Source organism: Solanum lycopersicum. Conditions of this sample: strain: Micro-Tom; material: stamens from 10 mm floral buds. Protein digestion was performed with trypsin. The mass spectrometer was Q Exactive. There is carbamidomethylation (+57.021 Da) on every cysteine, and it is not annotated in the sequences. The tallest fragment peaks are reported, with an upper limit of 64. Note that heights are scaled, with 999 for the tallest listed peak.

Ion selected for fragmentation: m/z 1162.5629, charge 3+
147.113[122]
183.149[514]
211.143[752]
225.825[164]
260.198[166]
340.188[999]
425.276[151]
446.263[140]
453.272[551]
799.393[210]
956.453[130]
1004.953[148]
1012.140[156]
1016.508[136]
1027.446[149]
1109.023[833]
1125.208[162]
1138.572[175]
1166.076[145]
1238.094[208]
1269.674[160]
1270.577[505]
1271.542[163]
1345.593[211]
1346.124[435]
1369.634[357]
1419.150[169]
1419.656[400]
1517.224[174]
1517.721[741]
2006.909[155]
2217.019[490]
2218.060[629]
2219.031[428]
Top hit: IPIEPVFSEGSIPITCYNVVKDEEYCGEIK
Posterior probability: 0.90
Chemical formula: C156H241N35O51S2; Theoretical neutral mass: 3484.6782 Da; Bond coverage: 11 of 29; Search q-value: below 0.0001; Residues the ladder does not order: I1-P2, I3-E4, P5-V6, F7-I12, P13-I14, T15-V19, K21-D22, E23-C26, G27-E28
Peaks accounted for: 147.113 = y(1) | 183.149 = a(2) | 211.143 = b(2) | 260.198 = y(2) | 340.188 = internal PIE | 425.276 = a(4) | 446.263 = y(4) | 453.272 = b(4) | 1027.446 = y(8) | 1109.023 = y(18)^2 | 1138.572 = b(11)-H2O | 1269.674 = b(12) | 1270.577 = y(10) | 1369.634 = y(11) | 1419.150 = y(24)^2 | 1419.656 = y(24)^2 iso1 | 1517.224 = y(26)^2 | 2006.909 = y(16) | 2217.019 = y(18)